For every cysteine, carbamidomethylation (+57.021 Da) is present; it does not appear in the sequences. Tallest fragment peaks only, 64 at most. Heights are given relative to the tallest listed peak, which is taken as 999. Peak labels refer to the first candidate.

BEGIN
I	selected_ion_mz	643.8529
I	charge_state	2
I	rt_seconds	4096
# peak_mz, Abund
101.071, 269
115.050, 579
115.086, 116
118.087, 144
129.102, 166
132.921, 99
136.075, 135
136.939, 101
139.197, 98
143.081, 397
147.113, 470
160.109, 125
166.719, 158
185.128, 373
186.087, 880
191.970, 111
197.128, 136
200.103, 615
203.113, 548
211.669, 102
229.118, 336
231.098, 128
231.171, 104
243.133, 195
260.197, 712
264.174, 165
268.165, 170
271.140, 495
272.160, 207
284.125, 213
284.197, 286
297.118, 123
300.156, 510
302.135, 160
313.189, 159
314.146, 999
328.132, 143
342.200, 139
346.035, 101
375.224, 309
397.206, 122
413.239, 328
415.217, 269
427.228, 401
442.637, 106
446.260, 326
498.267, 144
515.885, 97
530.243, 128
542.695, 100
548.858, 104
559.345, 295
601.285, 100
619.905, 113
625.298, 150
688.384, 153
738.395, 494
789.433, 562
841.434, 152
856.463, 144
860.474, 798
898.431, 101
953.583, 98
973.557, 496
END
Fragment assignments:
147.113: y1
260.197: y2
375.224: y3
446.260: y4
559.345: y5
688.384: y6
789.433: y7
860.474: y8
973.557: y9
115.050: b1
186.087: b2
314.146: b3
427.228: b4
498.267: b5
841.434: b8
129.102: y1-H2O
297.118: b3-NH3
185.128: internal LA
200.103: internal AQ
229.118: internal DI
231.098: internal TE
243.133: internal EI
284.125: internal ATE-H2O
300.156: internal IAD
302.135: internal ATE
313.189: internal AQL
413.239: internal IADI
415.217: internal LATE
101.071: immonium Q
Best hit: (carb)-AAQLATEIADIK
Conf.: 0.99
Modified residues: carbamylation on the N-terminus
Chemical formula: C55H95N15O20
Theoretical neutral mass: 1285.6878 Da
Matched intensity: 65%
Taxon: Homo sapiens
Stretches of unproven order: none

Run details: Source organism: Homo sapiens. Recorded for this sample: clinical group: histologically normal; time: adult; material: lung; extract: basic reversed-phase peptide fractionation; method: basic reversed-phase fractionation, LTQ Orbitrap Velos; fraction: 05. Digestion of the proteins employed trypsin. Fragmentation | HCD.